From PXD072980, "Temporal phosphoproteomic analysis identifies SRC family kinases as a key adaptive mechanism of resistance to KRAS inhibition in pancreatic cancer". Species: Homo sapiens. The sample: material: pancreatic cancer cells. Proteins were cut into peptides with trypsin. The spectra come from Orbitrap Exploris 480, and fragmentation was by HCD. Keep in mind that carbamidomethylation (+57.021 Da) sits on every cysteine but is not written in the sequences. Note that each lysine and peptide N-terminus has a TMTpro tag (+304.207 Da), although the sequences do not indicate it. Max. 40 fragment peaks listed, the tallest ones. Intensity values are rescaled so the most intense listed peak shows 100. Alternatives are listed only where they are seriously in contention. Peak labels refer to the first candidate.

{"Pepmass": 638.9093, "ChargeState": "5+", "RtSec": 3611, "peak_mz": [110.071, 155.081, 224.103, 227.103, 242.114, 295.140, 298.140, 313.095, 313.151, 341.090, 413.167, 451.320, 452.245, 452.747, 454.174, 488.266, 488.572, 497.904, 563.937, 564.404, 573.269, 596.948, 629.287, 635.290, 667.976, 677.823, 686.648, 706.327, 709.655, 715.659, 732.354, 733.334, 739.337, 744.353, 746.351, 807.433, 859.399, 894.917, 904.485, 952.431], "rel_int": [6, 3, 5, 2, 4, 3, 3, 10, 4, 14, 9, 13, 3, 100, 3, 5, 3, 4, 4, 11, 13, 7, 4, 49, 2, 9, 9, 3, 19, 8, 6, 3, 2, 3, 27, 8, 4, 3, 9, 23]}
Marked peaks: y1 +K 451.32, y2 +L 564.40, y3 +Y(ph) 807.43, y4 +P 904.49, y4 2+ 452.75, y5 2+ +A 488.27, b8 2+ 677.82, b9 2+ +H 746.35, b9 3+ 497.90, b11 2+ +PE 859.40, b11 3+ 573.27, b12 2+ +A 894.92, b12 3+ 596.95, b13 2+ +D 952.43, b13 3+ 635.29, b15 3+ +PG 686.65, b16 3+ +S 715.66, b17 3+ +A 739.34, internal PG 155.08, internal PGS-H2O 224.10, internal PE 227.10, internal PGS 242.11, internal PEA 298.14, internal PY(ph)-CO 313.10, internal PGSA 313.15, internal PY(ph) 341.09, internal PEAD 413.17, internal PY(ph)L 454.17, immonium H 110.07
Sequence: YCRPESQEHPEADPGSAAPY(ph)LK
Conf.: firm, 99%
Alternatives: nothing close
Modifications: phosphorylation on Y20
Monoisotopic mass: 3189.5088 Da
Error: +0.4 ppm
Explained intensity: 87%
Cleavages seen: 12 of 21
Protein match: Signal transducer and activator of transcription 3 (STAT3, P40763)
Protein positions: 686-707
Protein's organism: Homo sapiens
Stretches of unproven order: Y1-E8, P10-E11, P14-G15